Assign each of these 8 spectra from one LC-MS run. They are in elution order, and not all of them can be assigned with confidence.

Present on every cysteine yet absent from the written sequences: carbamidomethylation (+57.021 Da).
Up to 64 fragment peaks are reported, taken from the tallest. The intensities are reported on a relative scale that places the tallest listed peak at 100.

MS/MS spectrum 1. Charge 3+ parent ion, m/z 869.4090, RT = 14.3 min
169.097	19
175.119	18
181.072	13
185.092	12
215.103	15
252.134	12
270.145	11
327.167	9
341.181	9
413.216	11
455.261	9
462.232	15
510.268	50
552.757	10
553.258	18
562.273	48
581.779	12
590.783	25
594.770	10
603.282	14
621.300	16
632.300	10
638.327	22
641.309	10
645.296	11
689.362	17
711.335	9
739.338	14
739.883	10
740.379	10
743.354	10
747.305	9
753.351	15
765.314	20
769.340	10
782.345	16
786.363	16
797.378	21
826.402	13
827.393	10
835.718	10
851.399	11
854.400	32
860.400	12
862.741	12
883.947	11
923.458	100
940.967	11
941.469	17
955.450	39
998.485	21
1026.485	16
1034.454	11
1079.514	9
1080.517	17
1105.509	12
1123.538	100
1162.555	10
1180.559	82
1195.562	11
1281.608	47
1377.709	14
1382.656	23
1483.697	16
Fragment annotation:
| m/z | ion |
|---|---|
| 175.119 | y1 +R |
| 826.402 | y7 |
| 923.458 | y8 +P |
| 462.232 | y8++ |
| 1377.709 | y13 |
| 689.362 | y13++ |
| 739.883 | y14++ +T |
| 883.947 | y16++ +CK |
| 940.967 | y17++ +N |
| 998.485 | y18++ +N[Deamidated] |
| 1123.538 | y20++ +SY |
| 1195.562 | y22++ +SG |
| 797.378 | y22+++ |
| 835.718 | y23+++ +D |
| 215.103 | b2 +VD |
| 862.741 | prec-H2O+++ |
| 327.167 | int(PTGA) |
| 455.261 | int(PTGAK) |
| 740.379 | y14++ M+1 |
| 941.469 | y17++ M+1 |
Best match: VDSGSYN[Deamidated]NCKTPTGAKPYTSGKDR with an M+2 precursor
Match confidence: 65%
Competing matches: VDSGSYNN[Deamidated]CKTPTGAKPYTSGKDR with an M+2 precursor (25%)

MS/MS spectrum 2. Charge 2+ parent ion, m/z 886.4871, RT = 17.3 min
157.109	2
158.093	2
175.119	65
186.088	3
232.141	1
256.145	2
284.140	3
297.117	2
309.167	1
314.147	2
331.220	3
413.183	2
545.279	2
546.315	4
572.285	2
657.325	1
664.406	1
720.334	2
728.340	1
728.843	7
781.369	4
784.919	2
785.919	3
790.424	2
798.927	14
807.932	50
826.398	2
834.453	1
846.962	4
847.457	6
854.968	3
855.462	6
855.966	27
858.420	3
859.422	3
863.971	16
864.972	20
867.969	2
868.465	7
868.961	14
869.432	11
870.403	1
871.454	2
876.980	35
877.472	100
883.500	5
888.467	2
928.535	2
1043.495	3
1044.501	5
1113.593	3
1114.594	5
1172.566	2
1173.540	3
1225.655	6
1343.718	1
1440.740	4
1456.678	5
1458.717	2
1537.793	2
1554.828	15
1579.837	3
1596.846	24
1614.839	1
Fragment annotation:
| m/z | ion |
|---|---|
| 175.119 | y1 +R |
| 331.220 | y2 +R |
| 546.315 | y4 +TN |
| 888.467 | y7 +NVE |
| 807.932 | y14++ |
| 883.500 | b8 |
| 1225.655 | b11 +NVE |
| 1440.740 | b13 +TN |
| 1596.846 | b14 +R |
| 798.927 | b14++ |
| 157.109 | y1-H2O |
| 158.093 | y1-NH3 |
| 876.980 | prec-H2O++ |
| 877.472 | prec-NH3++ |
Best match: RLASINVENVETNRR with an M+1 precursor
Match confidence: 70%

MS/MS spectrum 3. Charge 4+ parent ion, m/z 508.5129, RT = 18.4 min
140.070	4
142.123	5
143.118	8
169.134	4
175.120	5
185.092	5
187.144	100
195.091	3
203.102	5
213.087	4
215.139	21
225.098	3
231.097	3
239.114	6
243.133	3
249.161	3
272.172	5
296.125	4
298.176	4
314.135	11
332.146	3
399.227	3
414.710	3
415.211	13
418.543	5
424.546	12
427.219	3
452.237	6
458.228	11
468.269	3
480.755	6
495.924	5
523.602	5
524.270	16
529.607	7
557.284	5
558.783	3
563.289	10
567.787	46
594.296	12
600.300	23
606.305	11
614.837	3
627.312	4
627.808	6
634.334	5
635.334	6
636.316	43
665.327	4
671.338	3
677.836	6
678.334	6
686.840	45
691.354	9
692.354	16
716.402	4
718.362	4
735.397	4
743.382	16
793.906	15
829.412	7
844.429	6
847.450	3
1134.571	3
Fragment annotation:
| m/z | ion |
|---|---|
| 175.120 | y1 +R |
| 272.172 | y2 +P |
| 735.397 | y6 |
| 480.755 | y9++ +GPA |
| 524.270 | y10++ +S |
| 1134.571 | y11 +S |
| 567.787 | y11++ |
| 636.316 | y12++ +H |
| 424.546 | y12+++ |
| 686.840 | y13++ +T |
| 458.228 | y13+++ |
| 743.382 | y14++ +L |
| 495.924 | y14+++ |
| 793.906 | y15++ +T |
| 529.607 | y15+++ |
| 844.429 | y16++ +T |
| 563.289 | y16+++ |
| 606.305 | y17+++ +E |
| 215.139 | b2 +TL |
| 468.269 | y4-NH3 |
| 718.362 | y6-NH3 |
| 558.783 | y11-H2O++ |
| 627.312 | y12-H2O++ |
| 627.808 | y12-NH3++ |
| 677.836 | y13-H2O++ |
| 427.219 | b4-H2O |
| 187.144 | a2 |
| 185.092 | int(TT-H2O) |
| 203.102 | int(TT) |
| 213.087 | int(ET-H2O) |
| 225.098 | int(HS) |
| 231.097 | int(ET) |
| 239.114 | int(TH) |
| 243.133 | int(LE) |
| 314.135 | int(ETT-H2O) |
| 332.146 | int(ETT) |
| 678.334 | y13-H2O++ M+1 |
Best match: TLETTLTHSSGPASYGRPR
Match confidence: 99%

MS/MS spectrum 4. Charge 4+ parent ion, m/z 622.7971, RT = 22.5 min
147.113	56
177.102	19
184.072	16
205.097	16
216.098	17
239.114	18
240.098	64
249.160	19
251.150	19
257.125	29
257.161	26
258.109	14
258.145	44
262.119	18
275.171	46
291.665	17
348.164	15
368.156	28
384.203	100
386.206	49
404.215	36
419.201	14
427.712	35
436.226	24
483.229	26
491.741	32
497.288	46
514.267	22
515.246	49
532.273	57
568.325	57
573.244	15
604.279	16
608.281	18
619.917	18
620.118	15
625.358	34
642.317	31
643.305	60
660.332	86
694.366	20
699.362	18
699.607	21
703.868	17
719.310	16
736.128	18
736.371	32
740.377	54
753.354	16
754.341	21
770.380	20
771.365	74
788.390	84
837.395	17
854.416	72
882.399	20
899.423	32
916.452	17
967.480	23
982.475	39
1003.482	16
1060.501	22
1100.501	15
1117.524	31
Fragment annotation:
| m/z | ion |
|---|---|
| 147.113 | y1 +K |
| 275.171 | y2 +Q |
| 404.215 | y3 +E |
| 532.273 | y4 +Q |
| 660.332 | y5 +Q |
| 788.390 | y6 +Q |
| 916.452 | y7 +Q |
| 1003.482 | y8 +S |
| 1060.501 | y9 +G |
| 1117.524 | y10 +G |
| 384.203 | b3 +VFH |
| 497.288 | b4 +L |
| 568.325 | b5 +A |
| 740.377 | b7 +GN[Deamidated] |
| 854.416 | b8 +N |
| 427.712 | b8++ |
| 982.475 | b9 +Q |
| 491.741 | b9++ |
| 257.161 | y2-H2O |
| 258.145 | y2-NH3 |
| 386.206 | y3-H2O |
| 514.267 | y4-H2O |
| 515.246 | y4-NH3 |
| 642.317 | y5-H2O |
| 643.305 | y5-NH3 |
| 770.380 | y6-H2O |
| 771.365 | y6-NH3 |
| 899.423 | y7-NH3 |
| 1100.501 | y10-NH3 |
| 837.395 | b8-NH3 |
| 419.201 | b8-NH3++ |
| 483.229 | b9-NH3++ |
| 604.279 | b12-NH3++ |
| 177.102 | int(GF-CO) |
| 205.097 | int(GF) |
| 216.098 | int(SQ) |
| 240.098 | int(QE-H2O) |
| 251.150 | int(HL) |
| 257.125 | int(QQ) |
| 258.109 | int(QE) |
| 262.119 | int(GGF) |
Best match: VFHLAGN[Deamidated]NQQGGFGGSQQQQEQK
Match confidence: 80%
Competing matches: VFHLAGNN[Deamidated]QQGGFGGSQQQQEQK (15%)
Too few site-determining ions to place the modification firmly.

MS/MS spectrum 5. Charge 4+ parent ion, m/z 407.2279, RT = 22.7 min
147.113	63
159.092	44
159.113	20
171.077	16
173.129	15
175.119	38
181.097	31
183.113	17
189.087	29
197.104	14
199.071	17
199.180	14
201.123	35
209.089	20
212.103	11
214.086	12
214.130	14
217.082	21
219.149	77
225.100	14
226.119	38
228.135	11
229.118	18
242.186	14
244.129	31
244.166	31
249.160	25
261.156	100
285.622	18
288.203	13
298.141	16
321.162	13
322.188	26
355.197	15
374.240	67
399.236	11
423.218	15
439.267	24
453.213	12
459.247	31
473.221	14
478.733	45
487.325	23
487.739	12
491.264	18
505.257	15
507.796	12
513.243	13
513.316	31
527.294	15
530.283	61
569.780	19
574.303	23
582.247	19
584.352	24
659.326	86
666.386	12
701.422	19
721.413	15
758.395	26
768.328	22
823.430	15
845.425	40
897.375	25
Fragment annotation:
| m/z | ion |
|---|---|
| 147.113 | y1 +K |
| 261.156 | y2 +N |
| 374.240 | y3 +I |
| 487.325 | y4 +L |
| 244.166 | y4++ |
| 242.186 | b2 +IK |
| 823.430 | b7 |
| 505.257 | b8++ +W |
| 569.780 | b9++ +E |
| 244.129 | y2-NH3 |
| 453.213 | int(EVSH) |
| 159.092 | imm W |
Best match: IKEVSHEWELINK with an M+1 precursor
Match confidence: 99%

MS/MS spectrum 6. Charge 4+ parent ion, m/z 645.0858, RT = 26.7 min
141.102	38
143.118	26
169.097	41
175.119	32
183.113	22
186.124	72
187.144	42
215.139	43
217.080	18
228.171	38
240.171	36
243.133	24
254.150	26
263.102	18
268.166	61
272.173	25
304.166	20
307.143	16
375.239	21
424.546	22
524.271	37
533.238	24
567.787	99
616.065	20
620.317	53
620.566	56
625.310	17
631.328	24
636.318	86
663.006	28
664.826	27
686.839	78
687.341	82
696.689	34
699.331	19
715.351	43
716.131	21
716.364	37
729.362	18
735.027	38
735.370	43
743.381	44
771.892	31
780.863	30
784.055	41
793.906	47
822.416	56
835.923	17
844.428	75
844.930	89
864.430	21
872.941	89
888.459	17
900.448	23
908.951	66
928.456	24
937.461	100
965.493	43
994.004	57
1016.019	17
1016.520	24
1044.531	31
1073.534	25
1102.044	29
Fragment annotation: -
Best match: no peptide assigned

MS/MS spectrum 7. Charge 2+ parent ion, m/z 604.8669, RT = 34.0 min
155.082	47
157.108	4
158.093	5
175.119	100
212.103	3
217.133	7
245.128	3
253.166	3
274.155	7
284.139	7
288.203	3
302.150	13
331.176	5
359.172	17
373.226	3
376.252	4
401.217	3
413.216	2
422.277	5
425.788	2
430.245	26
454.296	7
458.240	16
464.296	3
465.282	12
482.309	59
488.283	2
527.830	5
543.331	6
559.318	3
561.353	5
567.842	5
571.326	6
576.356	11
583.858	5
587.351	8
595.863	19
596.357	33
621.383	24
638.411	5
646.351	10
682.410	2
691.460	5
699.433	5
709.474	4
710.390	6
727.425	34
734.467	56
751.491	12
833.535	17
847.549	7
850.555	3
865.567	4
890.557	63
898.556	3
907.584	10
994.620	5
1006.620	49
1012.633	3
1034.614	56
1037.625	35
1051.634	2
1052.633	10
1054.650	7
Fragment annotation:
| m/z | ion |
|---|---|
| 175.119 | y1 +R |
| 288.203 | y2 +L |
| 482.309 | y4 +PP |
| 638.411 | y5 +R |
| 751.491 | y6 +I |
| 376.252 | y6++ |
| 850.555 | y7 +V |
| 425.788 | y7++ |
| 907.584 | y8 +G |
| 454.296 | y8++ |
| 1054.650 | y9 +F |
| 527.830 | y9++ |
| 576.356 | y10++ +P |
| 155.082 | b2 +GP |
| 302.150 | b3 +F |
| 359.172 | b4 +G |
| 458.240 | b5 +V |
| 571.326 | b6 +I |
| 727.425 | b7 +R |
| 1034.614 | b10 +PPL |
| 157.108 | y1-H2O |
| 158.093 | y1-NH3 |
| 464.296 | y4-H2O |
| 465.282 | y4-NH3 |
| 621.383 | y5-NH3 |
| 734.467 | y6-NH3 |
| 833.535 | y7-NH3 |
| 890.557 | y8-NH3 |
| 1037.625 | y9-NH3 |
| 567.842 | y10-NH3++ |
| 284.139 | b3-H2O |
| 274.155 | a3 |
| 331.176 | a4 |
| 430.245 | a5 |
| 543.331 | a6 |
| 699.433 | a7 |
| 1006.620 | a10 |
| 595.863 | prec-H2O++ |
| 596.357 | prec-NH3++ |
| 217.133 | int(PF-CO) |
| 245.128 | int(PF) |
| 401.217 | int(PFGV) |
Best match: GPFGVIRPPLR
Match confidence: 99%

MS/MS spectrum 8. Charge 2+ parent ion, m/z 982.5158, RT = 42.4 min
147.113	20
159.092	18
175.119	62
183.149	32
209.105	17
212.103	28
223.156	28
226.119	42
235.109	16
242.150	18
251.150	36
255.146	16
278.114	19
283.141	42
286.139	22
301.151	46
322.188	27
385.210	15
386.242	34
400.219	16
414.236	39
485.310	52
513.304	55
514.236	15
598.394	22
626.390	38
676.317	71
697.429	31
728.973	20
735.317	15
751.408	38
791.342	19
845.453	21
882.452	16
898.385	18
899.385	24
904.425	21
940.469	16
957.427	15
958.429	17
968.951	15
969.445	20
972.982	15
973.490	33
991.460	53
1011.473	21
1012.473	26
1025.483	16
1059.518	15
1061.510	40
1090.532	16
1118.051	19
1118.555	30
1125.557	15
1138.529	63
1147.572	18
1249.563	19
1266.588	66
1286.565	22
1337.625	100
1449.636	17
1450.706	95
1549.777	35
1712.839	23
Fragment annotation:
| m/z | ion |
|---|---|
| 175.119 | y1 +R |
| 676.317 | y5 |
| 791.342 | y6 +D |
| 904.425 | y7 +L |
| 991.460 | y8 +S |
| 1138.529 | y9 +F |
| 1266.588 | y10 +Q |
| 1337.625 | y11 +A |
| 1450.706 | y12 +L |
| 1549.777 | y13 +V |
| 301.151 | b3 +KGD |
| 414.236 | b4 +I |
| 513.304 | b5 +V |
| 626.390 | b6 +L |
| 697.429 | b7 +A |
| 1249.563 | y10-NH3 |
| 283.141 | b3-H2O |
| 386.242 | a4 |
| 485.310 | a5 |
| 598.394 | a6 |
| 973.490 | prec-NH3++ |
| 235.109 | int(FS) |
| 286.139 | int(GDI) |
| 385.210 | int(GDIV) |
| 159.092 | imm W |
Best match: KGDIVLAQFSLDNSWNR with an M+1 precursor
Match confidence: 99%

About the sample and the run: This sample is of Arabidopsis thaliana origin. Freeze-dried seeds extracted in Tris/sucrose/KCl/MgCl2 buffer with cycloheximide and chloramphenicol; chloroform/methanol precipitation; tryptic digest; Oasis HLB SPE cleanup; nanoAcquity 2-D UPLC coupled to Q Exactive HF. Sample details: strain: Columbia-0; material: germinating seeds; genotype: wild type; extract: total protein, chloroform/methanol precipitation, tryptic digest. The proteins were cleaved with trypsin. Precursors were fragmented using HCD; instrument: Q Exactive HF.